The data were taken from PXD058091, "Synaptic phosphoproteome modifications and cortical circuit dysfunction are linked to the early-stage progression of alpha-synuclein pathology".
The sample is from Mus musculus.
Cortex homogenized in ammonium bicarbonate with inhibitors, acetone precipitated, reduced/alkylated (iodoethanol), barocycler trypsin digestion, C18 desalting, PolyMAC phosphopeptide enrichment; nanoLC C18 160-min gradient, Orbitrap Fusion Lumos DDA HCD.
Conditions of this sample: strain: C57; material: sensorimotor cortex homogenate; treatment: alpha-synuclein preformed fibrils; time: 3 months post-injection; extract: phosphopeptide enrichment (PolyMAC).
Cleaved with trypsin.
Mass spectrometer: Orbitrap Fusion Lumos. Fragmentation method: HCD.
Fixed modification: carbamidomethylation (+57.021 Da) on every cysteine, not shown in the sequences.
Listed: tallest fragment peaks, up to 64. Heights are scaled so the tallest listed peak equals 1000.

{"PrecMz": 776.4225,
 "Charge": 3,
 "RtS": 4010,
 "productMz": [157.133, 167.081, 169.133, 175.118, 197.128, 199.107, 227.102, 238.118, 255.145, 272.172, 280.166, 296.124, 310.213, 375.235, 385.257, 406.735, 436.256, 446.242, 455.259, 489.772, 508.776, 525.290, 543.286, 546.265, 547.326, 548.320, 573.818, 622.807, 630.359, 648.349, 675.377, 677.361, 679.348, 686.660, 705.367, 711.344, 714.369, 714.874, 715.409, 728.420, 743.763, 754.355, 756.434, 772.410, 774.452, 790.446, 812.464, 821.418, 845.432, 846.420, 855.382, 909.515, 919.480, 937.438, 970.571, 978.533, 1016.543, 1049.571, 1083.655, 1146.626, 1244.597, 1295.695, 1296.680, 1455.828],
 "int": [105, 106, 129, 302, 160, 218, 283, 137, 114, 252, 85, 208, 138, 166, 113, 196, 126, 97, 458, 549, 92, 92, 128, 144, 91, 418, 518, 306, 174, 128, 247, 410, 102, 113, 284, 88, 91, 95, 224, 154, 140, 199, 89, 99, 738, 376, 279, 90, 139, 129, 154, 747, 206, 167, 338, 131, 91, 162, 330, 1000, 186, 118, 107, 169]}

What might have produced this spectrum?
KTVFAGAVPVLPAS(+79.97)PPPKDSLR
Estimated probability: 99%
Could also be: -

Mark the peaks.
m/z 169.133: internal VP-CO
m/z 175.118: y1
m/z 197.128: internal VP
m/z 310.213: internal PVL
m/z 375.235: y3
m/z 406.735: y7^2
m/z 436.256: b9^2
m/z 455.259: y8^2
m/z 489.772: y9-H3PO4^2
m/z 525.290: y10-H3PO4^2
m/z 547.326: b5
m/z 573.818: y11-H3PO4^2
m/z 622.807: y11^2
m/z 630.359: y12-H3PO4^2
m/z 675.377: b7
m/z 679.348: y12^2
m/z 715.409: y6
m/z 728.420: y14-H3PO4^2
m/z 743.763: precursor-H3PO4^3
m/z 756.434: b8-H2O
m/z 774.452: b8
m/z 812.464: y7
m/z 909.515: y8
m/z 970.571: b10
m/z 978.533: y9-H3PO4
m/z 1083.655: b11
m/z 1146.626: y11-H3PO4
m/z 1244.597: y11
m/z 1455.828: y14-H3PO4

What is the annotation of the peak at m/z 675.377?
Assignment for m/z 675.377: b7, i.e. the first 7 residues (KTVFAGA), charge 1+.

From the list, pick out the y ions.
y1, y3, y6, y7, y8, y11 and y12.